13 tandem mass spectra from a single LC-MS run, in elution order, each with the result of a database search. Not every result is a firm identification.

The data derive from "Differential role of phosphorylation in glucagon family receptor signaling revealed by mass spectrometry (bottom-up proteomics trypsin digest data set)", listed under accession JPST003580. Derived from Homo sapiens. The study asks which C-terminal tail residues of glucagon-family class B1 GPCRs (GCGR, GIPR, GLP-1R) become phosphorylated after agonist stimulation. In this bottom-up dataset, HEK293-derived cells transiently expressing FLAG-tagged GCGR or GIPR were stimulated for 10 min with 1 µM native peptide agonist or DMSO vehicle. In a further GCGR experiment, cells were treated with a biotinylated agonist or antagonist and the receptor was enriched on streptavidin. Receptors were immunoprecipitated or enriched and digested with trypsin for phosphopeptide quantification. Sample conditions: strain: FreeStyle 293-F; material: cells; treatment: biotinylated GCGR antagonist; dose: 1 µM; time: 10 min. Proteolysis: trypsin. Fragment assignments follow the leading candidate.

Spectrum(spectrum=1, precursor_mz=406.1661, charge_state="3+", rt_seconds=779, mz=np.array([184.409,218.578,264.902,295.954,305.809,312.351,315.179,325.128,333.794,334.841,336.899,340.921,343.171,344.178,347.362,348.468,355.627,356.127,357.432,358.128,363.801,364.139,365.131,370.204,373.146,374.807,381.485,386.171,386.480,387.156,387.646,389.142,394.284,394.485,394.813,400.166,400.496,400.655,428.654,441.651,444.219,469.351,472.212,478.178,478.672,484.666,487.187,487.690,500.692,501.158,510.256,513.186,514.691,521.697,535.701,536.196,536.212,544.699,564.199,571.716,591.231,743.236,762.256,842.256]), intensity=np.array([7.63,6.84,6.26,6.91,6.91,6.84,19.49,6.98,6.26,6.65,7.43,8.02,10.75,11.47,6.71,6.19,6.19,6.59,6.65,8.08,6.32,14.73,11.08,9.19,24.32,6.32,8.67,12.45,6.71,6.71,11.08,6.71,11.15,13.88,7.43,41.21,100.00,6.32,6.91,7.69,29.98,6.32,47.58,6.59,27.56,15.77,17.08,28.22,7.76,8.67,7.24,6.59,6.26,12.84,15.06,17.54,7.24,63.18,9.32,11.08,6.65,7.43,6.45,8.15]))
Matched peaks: none
Peptide matches: not identified

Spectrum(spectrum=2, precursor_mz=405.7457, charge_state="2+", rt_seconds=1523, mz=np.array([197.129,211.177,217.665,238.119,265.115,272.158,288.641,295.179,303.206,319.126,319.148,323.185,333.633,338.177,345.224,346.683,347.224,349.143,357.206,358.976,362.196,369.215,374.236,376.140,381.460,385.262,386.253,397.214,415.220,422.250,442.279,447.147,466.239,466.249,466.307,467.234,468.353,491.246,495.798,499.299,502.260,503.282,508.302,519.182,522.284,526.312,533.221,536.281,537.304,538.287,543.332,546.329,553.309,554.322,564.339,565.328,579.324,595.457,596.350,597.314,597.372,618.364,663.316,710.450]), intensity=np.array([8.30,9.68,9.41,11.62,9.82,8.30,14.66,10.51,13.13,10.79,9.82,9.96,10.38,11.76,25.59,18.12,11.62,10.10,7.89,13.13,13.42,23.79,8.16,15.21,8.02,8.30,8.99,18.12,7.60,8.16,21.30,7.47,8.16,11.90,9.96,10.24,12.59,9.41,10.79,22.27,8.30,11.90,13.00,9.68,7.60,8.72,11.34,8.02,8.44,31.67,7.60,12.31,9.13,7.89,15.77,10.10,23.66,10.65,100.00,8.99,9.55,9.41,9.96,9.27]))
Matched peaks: 345.22 (y3), 442.28 (y4), 499.30 (y5), 369.22 (b4)
Peptide matches:
1. TPLGPRVA	25%
2. TLPGPRVA	15%
These differ by one swap of neighbours.

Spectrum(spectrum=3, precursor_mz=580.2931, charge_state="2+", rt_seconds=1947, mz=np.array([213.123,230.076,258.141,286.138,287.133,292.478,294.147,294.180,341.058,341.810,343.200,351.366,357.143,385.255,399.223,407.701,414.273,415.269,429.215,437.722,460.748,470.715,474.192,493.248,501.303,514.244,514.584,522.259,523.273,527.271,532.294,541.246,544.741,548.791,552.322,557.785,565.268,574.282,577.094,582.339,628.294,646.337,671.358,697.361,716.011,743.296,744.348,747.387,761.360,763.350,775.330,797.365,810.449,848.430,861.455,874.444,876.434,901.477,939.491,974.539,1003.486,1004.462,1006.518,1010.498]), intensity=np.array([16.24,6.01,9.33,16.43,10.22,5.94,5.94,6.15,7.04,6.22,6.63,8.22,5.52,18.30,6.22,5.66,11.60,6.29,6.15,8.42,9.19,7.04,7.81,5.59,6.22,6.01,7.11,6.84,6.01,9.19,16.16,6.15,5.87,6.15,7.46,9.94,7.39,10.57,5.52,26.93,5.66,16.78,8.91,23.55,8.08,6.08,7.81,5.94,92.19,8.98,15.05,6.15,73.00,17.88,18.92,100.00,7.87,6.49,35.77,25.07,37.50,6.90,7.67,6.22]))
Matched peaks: 385.26 (y3), 532.29 (y4), 646.34 (y5), 761.36 (y6), 874.44 (y7), 437.72 (y7++), 1003.49 (y8), 286.14 (b2), 399.22 (b3), 514.24 (b4), 628.29 (b5), 775.33 (b6), 582.34 (y5-CH4SO), 697.36 (y6-CH4SO), 810.45 (y7-CH4SO), 429.22 (y7-NH3++), 939.49 (y8-CH4SO), 493.25 (y8-H2O++), 258.14 (a2), 230.08 (internal-DN)
Peptide matches:
1. [Carbamidomethyl]-VELDNM[Oxidation]PLR	85%

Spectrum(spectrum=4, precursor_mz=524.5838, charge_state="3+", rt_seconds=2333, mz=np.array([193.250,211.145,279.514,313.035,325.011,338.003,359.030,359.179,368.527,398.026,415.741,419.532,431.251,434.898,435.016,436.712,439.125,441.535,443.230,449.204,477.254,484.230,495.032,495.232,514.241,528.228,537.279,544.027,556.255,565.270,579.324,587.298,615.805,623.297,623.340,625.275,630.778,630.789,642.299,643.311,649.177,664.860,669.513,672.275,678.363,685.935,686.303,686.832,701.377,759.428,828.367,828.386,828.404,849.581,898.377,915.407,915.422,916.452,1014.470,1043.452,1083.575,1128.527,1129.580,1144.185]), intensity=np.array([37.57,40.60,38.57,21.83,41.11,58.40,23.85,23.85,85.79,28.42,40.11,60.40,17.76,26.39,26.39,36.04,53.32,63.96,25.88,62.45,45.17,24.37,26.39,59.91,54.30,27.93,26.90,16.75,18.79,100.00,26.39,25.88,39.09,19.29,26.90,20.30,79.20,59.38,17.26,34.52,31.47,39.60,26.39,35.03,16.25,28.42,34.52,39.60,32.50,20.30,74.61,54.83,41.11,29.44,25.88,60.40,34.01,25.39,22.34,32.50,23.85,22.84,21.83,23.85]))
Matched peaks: 484.23 (y3), 642.30 (y5), 828.37 (y6), 915.41 (y7), 1014.47 (y8), 1128.53 (y9), 686.83 (y11++), 625.28 (y5-NH3), 898.38 (y7-NH3), 449.20 (y7-H2O++), 556.26 (y9-NH3++)
Peptide matches:
1. AQIMNVSWSADH[Carbamidomethyl]R	60%
2. AQIMNVSWSAD[Carbamidomethyl]HR	15%
Same sequence; the site is what is uncertain.

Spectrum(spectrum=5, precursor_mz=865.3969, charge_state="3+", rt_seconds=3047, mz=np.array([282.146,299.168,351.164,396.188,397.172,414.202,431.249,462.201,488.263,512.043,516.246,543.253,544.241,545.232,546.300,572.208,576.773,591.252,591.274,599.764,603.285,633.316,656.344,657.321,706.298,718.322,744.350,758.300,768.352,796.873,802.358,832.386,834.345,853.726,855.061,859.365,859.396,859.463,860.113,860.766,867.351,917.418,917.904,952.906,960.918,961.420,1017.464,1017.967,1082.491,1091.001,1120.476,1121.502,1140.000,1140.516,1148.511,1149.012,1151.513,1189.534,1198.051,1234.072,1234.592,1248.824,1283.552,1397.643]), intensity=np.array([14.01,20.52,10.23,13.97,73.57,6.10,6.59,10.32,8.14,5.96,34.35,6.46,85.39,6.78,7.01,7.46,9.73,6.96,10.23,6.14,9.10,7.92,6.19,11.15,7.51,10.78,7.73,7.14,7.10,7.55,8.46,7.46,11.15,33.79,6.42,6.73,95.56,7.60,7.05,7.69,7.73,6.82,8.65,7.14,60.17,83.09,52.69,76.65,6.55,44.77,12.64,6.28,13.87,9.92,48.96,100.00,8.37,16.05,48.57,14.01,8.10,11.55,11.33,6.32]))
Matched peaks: 488.26 (y3), 603.29 (y4), 718.32 (y5), 1120.48 (y9), 1283.55 (y10), 917.42 (y15++), 960.92 (y16++), 1017.46 (y17++), 1091.00 (y18++), 1148.51 (y19++), 1198.05 (y20++), 299.17 (b3), 414.20 (b4), 1082.49 (y18-NH3++), 1140.00 (y19-NH3++), 1189.53 (y20-NH3++), 282.15 (b3-NH3), 396.19 (b4-H2O), 397.17 (b4-NH3), 543.25 (b5-H2O), 544.24 (b5-NH3), 656.34 (b6-H2O), 657.32 (b6-NH3), 744.35 (b7-NH3), 591.27 (b11-NH3++), 859.40 (precursor-H2O+++), 572.21 (internal-DDH[Carbamidomethyl]F), 961.42 (y16++ M+1), 1017.97 (y17++ M+1), 1149.01 (y19++ M+1)
Peptide matches:
1. QAVDFLSNEGHIYSTVDDDH[Carbamidomethyl]FK	70%

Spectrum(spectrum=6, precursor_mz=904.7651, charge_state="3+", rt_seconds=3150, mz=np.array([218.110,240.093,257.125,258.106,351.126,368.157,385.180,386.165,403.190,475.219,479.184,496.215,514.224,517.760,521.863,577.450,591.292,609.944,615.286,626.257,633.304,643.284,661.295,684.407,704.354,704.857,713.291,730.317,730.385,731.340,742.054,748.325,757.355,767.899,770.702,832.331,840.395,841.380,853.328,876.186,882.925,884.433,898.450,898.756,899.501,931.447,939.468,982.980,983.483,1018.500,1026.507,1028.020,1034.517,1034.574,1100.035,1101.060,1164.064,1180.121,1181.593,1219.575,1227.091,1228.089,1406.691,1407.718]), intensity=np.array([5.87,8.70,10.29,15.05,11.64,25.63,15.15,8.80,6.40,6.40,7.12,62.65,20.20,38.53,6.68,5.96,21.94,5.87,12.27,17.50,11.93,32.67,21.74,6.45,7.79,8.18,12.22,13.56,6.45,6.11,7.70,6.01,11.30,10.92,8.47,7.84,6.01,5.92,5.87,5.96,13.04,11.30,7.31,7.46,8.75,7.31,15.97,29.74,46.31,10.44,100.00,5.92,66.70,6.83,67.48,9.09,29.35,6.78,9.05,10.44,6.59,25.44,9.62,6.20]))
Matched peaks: 1034.52 (y10), 517.76 (y10++), 1181.59 (y11), 591.29 (y11++), 1406.69 (y13), 767.90 (y14++), 882.93 (y16++), 939.47 (y17++), 982.98 (y18++), 1026.51 (y19++), 1100.04 (y20++), 1164.06 (y21++), 1228.09 (y22++), 258.11 (b2), 386.17 (b3), 514.22 (b4), 661.30 (b5), 748.33 (b6), 704.35 (y6-H2O), 1219.58 (y22-NH3++), 240.09 (b2-H2O), 368.16 (b3-H2O), 496.22 (b4-H2O), 643.28 (b5-H2O), 730.32 (b6-H2O), 757.36 (b13-H2O++), 898.76 (precursor-H2O+++), 257.13 (internal-QQ), 385.18 (internal-QQQ), 983.48 (y18++ M+1)
Peptide matches:
1. Q[Deamidated]QQQFSSLDDKPQFPGASAEFIDK	90%

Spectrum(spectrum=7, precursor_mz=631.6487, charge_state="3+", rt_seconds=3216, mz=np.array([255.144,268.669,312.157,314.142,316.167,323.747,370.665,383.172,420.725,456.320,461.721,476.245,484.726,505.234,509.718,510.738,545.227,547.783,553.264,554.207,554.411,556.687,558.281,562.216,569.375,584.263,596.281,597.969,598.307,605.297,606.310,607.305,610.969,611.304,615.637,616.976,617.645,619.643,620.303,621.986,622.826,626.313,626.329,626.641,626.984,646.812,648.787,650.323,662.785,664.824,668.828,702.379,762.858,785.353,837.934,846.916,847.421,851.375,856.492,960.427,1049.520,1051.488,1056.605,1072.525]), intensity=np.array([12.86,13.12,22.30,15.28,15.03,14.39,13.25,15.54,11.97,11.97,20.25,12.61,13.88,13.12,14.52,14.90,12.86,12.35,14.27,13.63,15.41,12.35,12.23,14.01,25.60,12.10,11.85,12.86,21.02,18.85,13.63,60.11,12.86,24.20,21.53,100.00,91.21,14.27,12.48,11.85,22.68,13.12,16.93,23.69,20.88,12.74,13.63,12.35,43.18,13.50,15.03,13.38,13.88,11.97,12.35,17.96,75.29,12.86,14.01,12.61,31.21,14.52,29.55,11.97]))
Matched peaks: none
Peptide matches: no reliable match

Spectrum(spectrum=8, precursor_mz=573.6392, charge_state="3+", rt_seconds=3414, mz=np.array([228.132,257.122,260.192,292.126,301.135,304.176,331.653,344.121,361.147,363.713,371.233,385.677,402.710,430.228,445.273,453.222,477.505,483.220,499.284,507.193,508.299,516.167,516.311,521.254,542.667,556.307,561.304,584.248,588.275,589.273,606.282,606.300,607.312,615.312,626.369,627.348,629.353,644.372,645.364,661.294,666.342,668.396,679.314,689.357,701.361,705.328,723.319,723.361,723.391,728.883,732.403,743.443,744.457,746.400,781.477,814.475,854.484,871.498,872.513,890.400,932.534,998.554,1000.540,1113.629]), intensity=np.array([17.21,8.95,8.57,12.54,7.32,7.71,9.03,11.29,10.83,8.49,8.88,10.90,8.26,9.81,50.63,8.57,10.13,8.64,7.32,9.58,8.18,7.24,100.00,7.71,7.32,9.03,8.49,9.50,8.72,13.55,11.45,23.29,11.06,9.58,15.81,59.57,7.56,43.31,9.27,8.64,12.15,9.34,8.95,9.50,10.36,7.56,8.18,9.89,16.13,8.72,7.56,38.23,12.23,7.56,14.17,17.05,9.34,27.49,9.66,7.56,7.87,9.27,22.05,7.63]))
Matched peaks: 445.27 (y4), 516.31 (y5), 644.37 (y6), 743.44 (y7), 814.48 (y8), 871.50 (y9), 1000.54 (y10), 1113.63 (y11), 746.40 (y14++), 228.13 (b2), 606.28 (b5), 371.23 (y3-NH3), 499.28 (y5-NH3), 627.35 (y6-NH3), 363.71 (y7-NH3++), 854.48 (y9-NH3), 588.28 (b5-H2O), 589.27 (b5-NH3), 701.36 (b6-H2O), 257.12 (internal-QAG), 292.13 (internal-YQ)
Peptide matches:
1. [Carbamidomethyl]-GIYQSLEGAVQAGQLK	60%

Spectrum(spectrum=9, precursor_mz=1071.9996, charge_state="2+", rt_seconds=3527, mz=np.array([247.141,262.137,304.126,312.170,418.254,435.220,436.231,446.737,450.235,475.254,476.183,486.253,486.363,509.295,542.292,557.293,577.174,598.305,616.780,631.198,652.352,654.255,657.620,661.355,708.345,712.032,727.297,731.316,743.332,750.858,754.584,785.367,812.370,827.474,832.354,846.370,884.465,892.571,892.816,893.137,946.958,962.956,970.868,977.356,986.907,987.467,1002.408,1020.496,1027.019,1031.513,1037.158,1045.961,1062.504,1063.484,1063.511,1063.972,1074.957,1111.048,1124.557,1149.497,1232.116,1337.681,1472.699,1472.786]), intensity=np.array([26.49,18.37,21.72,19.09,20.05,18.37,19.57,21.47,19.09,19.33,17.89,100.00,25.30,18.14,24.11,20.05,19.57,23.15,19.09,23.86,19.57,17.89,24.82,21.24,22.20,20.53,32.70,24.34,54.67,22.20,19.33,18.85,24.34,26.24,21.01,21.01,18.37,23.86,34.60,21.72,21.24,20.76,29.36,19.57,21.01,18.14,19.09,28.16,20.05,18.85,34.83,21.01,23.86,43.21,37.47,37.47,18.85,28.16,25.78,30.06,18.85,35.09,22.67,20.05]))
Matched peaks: none
Peptide matches: no reliable match

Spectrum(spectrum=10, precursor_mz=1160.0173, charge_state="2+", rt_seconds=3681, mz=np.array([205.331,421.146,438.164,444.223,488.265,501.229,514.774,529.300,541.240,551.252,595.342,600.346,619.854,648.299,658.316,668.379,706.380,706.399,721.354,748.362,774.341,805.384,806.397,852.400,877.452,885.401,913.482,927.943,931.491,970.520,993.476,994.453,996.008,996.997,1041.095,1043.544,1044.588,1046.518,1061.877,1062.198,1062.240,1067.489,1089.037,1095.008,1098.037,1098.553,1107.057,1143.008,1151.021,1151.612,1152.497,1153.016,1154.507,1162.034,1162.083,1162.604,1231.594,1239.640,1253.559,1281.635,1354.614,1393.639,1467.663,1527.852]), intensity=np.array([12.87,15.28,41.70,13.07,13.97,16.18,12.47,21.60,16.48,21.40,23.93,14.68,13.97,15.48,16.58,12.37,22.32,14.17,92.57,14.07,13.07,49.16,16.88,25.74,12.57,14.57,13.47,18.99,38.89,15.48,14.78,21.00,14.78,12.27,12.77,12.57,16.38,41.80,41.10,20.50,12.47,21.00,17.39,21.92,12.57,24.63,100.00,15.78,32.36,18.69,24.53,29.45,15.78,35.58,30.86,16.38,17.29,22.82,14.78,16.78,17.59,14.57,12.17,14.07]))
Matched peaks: 438.16 (y4), 551.25 (y5), 852.40 (y8), 1067.49 (y10), 658.32 (b6), 805.38 (b7), 993.48 (b9), 1467.66 (b13), 421.15 (y4-NH3), 1151.02 (precursor-H2O++)
Peptide matches:
1. RGSDELFSTC[Carbamidomethyl]VTNGPFIMSSN	75%

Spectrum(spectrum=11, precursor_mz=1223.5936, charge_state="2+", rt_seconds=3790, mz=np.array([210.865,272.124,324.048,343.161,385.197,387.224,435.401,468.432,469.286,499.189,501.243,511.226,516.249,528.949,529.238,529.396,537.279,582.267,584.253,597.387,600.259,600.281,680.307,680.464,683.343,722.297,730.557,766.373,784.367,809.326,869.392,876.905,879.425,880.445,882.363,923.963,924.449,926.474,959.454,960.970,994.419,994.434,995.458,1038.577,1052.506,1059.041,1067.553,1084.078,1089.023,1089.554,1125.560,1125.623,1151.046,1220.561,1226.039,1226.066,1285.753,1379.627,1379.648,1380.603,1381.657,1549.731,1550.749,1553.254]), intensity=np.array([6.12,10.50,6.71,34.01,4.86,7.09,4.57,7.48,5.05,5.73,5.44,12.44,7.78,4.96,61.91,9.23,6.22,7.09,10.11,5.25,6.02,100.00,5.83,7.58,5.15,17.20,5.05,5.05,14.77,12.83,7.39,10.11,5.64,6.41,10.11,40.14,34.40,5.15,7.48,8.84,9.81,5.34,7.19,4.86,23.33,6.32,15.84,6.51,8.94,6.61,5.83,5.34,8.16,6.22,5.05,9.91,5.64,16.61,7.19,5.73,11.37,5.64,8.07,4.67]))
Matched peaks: 722.30 (y6), 809.33 (y7), 1379.63 (y13), 1549.73 (y15), 923.96 (y18++), 959.45 (y19++), 1052.51 (y20++), 272.12 (b2), 343.16 (b3), 529.24 (b4), 600.28 (b5), 784.37 (b7), 1067.55 (b10), 766.37 (y15-H2O++), 511.23 (b4-H2O), 582.27 (b5-H2O), 879.43 (b8-H2O)
Peptide matches:
1. [Carbamidomethyl]-DVAWAPSIGLPTSTIASC[Carbamidomethyl]SQDGR	40%

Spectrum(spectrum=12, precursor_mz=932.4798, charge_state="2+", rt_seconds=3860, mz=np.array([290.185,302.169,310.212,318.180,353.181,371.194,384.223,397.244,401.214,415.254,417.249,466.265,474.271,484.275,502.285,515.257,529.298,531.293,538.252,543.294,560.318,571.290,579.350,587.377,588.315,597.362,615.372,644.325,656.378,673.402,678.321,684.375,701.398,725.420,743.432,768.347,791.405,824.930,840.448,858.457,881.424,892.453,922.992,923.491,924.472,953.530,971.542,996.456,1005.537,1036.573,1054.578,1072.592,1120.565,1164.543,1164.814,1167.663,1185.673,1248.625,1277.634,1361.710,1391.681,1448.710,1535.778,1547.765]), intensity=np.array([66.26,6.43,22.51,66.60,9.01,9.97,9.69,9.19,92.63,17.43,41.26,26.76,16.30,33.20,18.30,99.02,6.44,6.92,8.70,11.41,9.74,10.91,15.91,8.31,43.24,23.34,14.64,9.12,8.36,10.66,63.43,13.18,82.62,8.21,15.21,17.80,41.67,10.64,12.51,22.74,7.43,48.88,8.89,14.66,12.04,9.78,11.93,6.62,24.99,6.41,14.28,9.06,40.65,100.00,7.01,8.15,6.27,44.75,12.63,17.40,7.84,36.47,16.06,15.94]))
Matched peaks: 401.21 (y3), 515.26 (y4), 678.32 (y5), 791.41 (y6), 892.45 (y7), 1005.54 (y8), 1120.57 (y9), 1248.63 (y10), 1361.71 (y11), 1535.78 (y13), 824.93 (y14++), 415.25 (b4), 502.29 (b5), 615.37 (b6), 743.43 (b7), 858.46 (b8), 971.54 (b9), 1072.59 (b10), 1185.67 (b11), 310.21 (b3-H2O), 397.24 (b4-H2O), 484.28 (b5-H2O), 597.36 (b6-H2O), 725.42 (b7-H2O), 840.45 (b8-H2O), 953.53 (b9-H2O), 1054.58 (b10-H2O), 1167.66 (b11-H2O), 587.38 (a6), 922.99 (precursor-H2O++), 923.49 (precursor-NH3++), 302.17 (internal-TIS)
Peptide matches:
1. ITISSLQDLTLYNPER with an M+1 precursor	90%

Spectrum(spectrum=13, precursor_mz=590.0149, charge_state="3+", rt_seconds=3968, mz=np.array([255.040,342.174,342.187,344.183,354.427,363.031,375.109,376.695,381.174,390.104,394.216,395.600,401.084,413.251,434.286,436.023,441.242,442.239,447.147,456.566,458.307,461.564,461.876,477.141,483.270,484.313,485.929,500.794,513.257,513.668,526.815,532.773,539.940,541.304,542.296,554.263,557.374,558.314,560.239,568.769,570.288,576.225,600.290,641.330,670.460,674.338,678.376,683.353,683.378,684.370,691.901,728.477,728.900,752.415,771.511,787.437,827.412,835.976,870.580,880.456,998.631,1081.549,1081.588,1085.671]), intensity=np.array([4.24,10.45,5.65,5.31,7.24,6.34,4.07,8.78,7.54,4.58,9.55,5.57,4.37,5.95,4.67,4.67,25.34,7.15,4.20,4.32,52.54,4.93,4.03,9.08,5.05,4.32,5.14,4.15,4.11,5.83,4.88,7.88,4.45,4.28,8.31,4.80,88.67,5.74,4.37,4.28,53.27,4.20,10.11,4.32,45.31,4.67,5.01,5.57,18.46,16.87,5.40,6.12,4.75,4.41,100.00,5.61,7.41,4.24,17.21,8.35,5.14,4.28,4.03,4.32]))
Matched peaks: 458.31 (y4), 557.37 (y5), 670.46 (y6), 771.51 (y7), 870.58 (y8), 998.63 (y9), 1085.67 (y10), 342.17 (b3), 441.24 (b4), 570.29 (b5), 683.38 (b6), 880.46 (b8-H2O), 1081.55 (b10-NH3), 413.25 (a4), 542.30 (a5)
Peptide matches:
1. [Carbamidomethyl]-IGNVEISQVTIVGIIR	70%